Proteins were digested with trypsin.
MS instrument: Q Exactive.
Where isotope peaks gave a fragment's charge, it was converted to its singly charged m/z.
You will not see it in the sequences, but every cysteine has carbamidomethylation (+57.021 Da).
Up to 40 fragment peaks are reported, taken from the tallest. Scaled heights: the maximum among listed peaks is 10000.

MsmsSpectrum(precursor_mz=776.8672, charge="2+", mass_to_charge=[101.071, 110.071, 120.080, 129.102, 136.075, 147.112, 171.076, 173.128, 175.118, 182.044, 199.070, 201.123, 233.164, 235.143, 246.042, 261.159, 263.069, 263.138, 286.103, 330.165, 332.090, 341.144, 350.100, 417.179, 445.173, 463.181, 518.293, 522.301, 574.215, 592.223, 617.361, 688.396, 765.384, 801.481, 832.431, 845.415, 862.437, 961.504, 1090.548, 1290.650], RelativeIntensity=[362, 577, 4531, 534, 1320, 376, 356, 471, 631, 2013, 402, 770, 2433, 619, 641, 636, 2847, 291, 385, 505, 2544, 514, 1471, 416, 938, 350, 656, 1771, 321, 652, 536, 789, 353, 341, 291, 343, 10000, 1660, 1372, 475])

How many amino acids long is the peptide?
It contains 14 residues.

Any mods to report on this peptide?
Yes, list oxidation on M2.

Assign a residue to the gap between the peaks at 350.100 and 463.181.
gap=113.081; residue=leucine or isoleucine (L/I); residue mass=113.084

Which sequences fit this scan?
DM[Oxidation]SLEVPGADVFTR
Reliability: confident, 99%

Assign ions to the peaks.
- y8, 862.44
- F immonium, 120.08
- b2, 263.07
- b3-H2O, 332.09
- y4, 522.30
- y9, 961.50
- b3, 350.10
- y10, 1090.55
- b4-H2O, 445.17
- internal SL, 201.12
- b5, 592.22
- y1, 175.12
- internal PGAD, 341.14
- internal SLE, 330.17
- internal SL-CO, 173.13
- b2-CH4SO, 199.07
- b3-CH4SO, 286.10
- y7, 765.38
- b4, 463.18
- y8-NH3, 845.42
- b5-H2O, 574.22

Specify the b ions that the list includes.
b2, b3, b4 and b5.

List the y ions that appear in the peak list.
y1, y4, y7, y8, y9 and y10.

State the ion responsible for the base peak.
m/z: 862.437 | Ion: y8 | Description: the last 8 residues (PGADVFTR), charge 1+

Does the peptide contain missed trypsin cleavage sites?
Missed cleavages: none.